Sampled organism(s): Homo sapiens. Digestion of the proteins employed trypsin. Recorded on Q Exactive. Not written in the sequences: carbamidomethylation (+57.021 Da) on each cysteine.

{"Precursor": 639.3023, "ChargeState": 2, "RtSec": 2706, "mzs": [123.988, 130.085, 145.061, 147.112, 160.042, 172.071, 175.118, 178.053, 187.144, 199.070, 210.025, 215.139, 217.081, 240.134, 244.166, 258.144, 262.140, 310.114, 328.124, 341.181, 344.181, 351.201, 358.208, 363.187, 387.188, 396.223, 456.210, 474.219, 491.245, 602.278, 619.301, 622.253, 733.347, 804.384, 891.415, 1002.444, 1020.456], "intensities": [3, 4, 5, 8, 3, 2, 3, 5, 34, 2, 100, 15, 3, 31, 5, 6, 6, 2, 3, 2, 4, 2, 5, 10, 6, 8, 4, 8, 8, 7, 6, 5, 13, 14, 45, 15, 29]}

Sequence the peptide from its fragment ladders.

Precursor (2+) at m/z 639.3023: neutral mass 1276.590 Da.

y ions, from the C-terminus, starting at water plus a proton (19.018):
y1 147.112: +128.094 = K
y2 262.140: +115.028 = D
y3 363.187: +101.047 = T
y4 491.245: +128.058 = Q
y5 619.301: +128.056 = Q
y6 733.347: +114.046 = N
y7 804.384: +71.037 = A
y8 891.415: +87.031 = S
y9 1020.456: +129.041 = E
From the final y ion to the whole peptide (MH+): 257.14 = possibly E + K, or R + T

Series: b; read from: N-terminus; start: a proton (1.007):
b(n) 145.061: +144.054 = possibly G + S
b(n) 258.144: +113.083 = L/I
b(n) 387.188: +129.044 = E
b(n) 474.219: +87.031 = S

These steps get as far as {144.054}LESANQQTDK, leaving the gaps open. Read L as L or I.

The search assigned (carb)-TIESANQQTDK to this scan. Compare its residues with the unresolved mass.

Gap 144.054 -> (carb)-T (144.053)
Whole peptide: calculated 1276.590 Da, measured 1276.590.

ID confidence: 0.90
Annotation:
130.09: y1-NH3
145.06: b1
147.11: y1
199.07: internal-ES-H2O
217.08: internal-ES
240.13: b2-H2O
258.14: b2
262.14: y2
363.19: y3
387.19: b3
456.21: b4-H2O
474.22: b4
491.25: y4
602.28: y5-NH3
619.30: y5
733.35: y6
804.38: y7
891.42: y8
1002.44: y9-H2O
1020.46: y9